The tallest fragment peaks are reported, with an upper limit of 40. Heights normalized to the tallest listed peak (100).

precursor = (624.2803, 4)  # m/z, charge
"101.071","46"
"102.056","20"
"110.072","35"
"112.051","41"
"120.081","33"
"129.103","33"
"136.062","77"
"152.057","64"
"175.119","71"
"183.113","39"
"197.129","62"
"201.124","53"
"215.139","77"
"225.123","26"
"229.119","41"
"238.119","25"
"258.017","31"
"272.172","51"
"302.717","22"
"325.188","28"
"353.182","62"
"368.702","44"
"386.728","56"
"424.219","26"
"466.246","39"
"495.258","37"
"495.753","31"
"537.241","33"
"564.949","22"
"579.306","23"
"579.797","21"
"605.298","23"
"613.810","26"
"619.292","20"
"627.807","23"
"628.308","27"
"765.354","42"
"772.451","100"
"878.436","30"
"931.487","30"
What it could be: {"LDLDGHNLPPS[Phospho]PAPSS[Phospho]PHNGRR": 0.65, "LDLDGHNLPPS[Phospho]PAPS[Phospho]SPHNGRR": 0.25}
These differ only in where the modification sits.
Protein match: Cystathionine beta-lyase (met-2, Q1K8G0); Measured neutral mass: 2493.092 Da
Interpreted peaks (best match): 175.119 [y(1)]; 353.182 [PAPS internal]; 201.124 [a(2)]; 368.702 [y(6)++]; 765.354 [b(7)]; 229.119 [b(2)]; 495.258 [y(9)-H3PO4++]; 110.072 [immonium H]; 878.436 [b(8)]; 325.188 [NLP internal]; 579.306 [y(11)-H3PO4++]

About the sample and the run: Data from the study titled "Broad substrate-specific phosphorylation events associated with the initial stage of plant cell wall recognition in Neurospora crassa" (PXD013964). The sample was obtained from Neurospora crassa. Experimental condition: strain: FGSC 2489; genotype: wild type; medium: Vogel's salts, pre-grown on 2% sucrose; treatment: D-glucose; dose: 2 mM; time: 2 minute; extract: IMAC phosphopeptide enrichment. Enzyme used for proteolysis: trypsin. The instrument used was Q Exactive.